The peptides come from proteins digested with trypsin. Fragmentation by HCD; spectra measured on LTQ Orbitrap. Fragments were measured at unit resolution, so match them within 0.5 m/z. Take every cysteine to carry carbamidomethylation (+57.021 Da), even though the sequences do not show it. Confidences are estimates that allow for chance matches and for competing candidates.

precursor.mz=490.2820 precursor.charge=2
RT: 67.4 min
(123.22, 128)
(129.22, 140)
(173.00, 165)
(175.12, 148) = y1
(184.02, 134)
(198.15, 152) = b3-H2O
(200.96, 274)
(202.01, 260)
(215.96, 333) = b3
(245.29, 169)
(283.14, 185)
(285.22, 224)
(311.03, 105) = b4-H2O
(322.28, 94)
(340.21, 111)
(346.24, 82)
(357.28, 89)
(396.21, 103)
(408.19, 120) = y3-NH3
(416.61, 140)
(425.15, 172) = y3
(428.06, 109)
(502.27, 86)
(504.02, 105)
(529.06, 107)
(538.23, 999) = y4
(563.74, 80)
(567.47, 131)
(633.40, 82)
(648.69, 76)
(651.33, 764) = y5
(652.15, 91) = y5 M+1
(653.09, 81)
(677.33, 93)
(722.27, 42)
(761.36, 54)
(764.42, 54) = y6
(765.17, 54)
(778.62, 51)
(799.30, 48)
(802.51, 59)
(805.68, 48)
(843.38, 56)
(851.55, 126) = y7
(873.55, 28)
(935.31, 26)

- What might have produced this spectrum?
  GASLLLYSR
How sure: 99%
Competing matches: -

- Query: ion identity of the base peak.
  That peak, m/z 538.23, is y4: the last 4 residues (LYSR), charge 1+.

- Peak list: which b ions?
  b3.